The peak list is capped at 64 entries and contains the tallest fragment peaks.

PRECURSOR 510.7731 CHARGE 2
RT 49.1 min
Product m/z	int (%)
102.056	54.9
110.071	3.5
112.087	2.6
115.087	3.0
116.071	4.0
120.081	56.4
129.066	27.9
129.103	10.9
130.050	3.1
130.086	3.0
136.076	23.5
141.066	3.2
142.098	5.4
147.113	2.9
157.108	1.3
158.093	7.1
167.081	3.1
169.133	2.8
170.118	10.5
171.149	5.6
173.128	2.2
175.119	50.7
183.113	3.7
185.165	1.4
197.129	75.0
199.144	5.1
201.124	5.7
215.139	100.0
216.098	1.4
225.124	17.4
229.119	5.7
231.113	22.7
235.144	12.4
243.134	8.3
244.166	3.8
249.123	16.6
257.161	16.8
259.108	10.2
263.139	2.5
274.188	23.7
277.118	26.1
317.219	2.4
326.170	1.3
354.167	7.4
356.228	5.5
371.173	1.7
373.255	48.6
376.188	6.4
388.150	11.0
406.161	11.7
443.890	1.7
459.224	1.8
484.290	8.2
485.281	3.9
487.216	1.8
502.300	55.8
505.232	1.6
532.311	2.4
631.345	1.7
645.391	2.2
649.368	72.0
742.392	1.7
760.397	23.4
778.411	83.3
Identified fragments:
175.119  y1
274.188  y2
373.255  y3
502.300  y4
649.368  y5
778.411  y6
243.134  b2
157.108  y1-H2O
158.093  y1-NH3
257.161  y2-NH3
356.228  y3-NH3
484.290  y4-H2O
760.397  y6-H2O
225.124  b2-H2O
354.167  b3-H2O
102.056  a1
215.139  a2
171.149  internal-VV-CO
199.144  internal-VV
201.124  internal-EV-CO
229.119  internal-EV
249.123  internal-EF-CO
259.108  internal-EF-H2O
277.118  internal-EF
376.188  internal-FEV
388.150  internal-EFE-H2O
406.161  internal-EFE
505.232  internal-EFEV
112.087  immonium R-NH3
120.081  immonium F
Leading candidate: EIEFEVVR
How sure: almost certain, 99%
Runners-up: none close
Modified residues: none
Calculated mass: 1019.5288 Da
Mass error: +2.8 ppm
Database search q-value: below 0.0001
Protein match: V-type ATP synthase subunit I (atpI, A0A0B7GQ65)
Location: 232-239
Observed mass: 1019.532 Da

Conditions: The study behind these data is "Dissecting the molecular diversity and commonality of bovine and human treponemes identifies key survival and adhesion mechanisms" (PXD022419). Sample details: material: cell pellet. Proteins were digested with trypsin. The mass spectrometer used for acquisition was Q Exactive.